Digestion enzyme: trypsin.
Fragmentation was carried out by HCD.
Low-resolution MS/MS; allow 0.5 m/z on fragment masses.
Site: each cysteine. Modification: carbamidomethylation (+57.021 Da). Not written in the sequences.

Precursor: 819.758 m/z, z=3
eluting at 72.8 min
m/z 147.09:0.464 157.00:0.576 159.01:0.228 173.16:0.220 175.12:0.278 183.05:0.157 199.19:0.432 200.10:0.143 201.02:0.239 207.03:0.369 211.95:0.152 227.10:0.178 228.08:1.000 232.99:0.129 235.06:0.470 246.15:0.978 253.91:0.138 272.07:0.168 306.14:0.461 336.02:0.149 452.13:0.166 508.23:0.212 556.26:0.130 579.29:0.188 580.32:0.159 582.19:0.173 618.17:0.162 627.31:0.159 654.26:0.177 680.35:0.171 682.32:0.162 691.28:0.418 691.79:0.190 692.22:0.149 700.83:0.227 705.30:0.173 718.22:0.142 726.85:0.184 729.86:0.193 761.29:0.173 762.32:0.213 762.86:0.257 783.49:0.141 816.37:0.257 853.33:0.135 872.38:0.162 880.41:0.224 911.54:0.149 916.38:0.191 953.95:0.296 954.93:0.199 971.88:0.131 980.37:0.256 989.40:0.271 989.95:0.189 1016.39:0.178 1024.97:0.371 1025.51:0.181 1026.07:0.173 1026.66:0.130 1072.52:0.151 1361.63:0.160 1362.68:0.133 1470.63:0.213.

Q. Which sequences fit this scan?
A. {"SSAYAAFQNRPPSTWLTAYVVK": "very high"}

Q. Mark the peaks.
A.
147.09  y1
157.00  b2-H2O
159.01  W immonium
173.16  y3++
175.12  b2
228.08  y2-H2O or b3-H2O
246.15  y2 or b3
508.23  y4
579.29  y5
680.35  y6
816.37  y14++
880.41  y15++ or b16-H2O++
953.95  y16++
989.40  y17++
1024.97  y18++
1361.63  y12
1362.68  y12 isotope

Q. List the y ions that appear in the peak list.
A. y1, y3, y4, y5, y6, y12, y14, y16, y17 and y18.